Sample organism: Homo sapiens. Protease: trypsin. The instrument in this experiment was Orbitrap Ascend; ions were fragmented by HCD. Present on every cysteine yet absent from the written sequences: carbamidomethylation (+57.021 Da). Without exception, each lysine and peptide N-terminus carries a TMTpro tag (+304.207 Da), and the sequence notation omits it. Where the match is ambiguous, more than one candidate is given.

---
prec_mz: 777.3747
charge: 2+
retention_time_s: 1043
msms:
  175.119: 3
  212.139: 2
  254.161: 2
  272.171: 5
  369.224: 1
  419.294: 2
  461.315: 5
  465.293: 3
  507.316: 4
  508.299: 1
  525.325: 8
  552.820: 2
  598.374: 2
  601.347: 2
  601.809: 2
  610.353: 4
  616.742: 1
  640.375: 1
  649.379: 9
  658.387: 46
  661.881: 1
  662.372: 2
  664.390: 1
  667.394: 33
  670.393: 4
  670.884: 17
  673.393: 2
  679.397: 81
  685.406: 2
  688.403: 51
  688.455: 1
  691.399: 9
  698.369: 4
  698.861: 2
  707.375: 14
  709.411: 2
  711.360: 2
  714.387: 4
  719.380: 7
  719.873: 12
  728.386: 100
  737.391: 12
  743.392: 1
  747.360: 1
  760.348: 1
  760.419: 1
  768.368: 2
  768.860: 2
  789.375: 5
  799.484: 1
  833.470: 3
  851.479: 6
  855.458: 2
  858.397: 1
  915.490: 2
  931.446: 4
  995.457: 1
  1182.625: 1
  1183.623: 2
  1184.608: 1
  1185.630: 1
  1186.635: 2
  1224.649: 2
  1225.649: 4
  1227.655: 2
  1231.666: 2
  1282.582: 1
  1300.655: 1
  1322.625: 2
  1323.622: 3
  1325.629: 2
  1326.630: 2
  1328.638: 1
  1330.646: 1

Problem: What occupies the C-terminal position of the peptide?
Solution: Arginine, i.e. R.

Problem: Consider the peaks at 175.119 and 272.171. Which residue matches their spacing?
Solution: The residue mass of proline (P) is 97.053, which matches the gap of 97.052.

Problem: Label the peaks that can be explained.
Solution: 175.119 [y1 +R], 272.171 [y2 +P], 525.325 [y4 +PR], 789.375 [y6 +PS(+79.97)], 461.315 [b1 +R], 598.374 [b2 +H], 1282.582 [b7], 254.161 [y2-H2O], 507.316 [y4-H2O], 508.299 [y4-NH3], 691.399 [y6-H3PO4], 858.397 [y7-H3PO4], 995.457 [y8-H3PO4], 667.394 [b3-H3PO4], 747.360 [b3-H2O], 931.446 [b5-H3PO4], 1184.608 [b7-H3PO4], 728.386 [p-H3PO4 2+], 768.368 [p-H2O 2+], 768.860 [p-NH3 2+]

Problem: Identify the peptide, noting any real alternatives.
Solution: {"RHS(+79.97)PS(+79.97)PRPR": "firm, 99%"}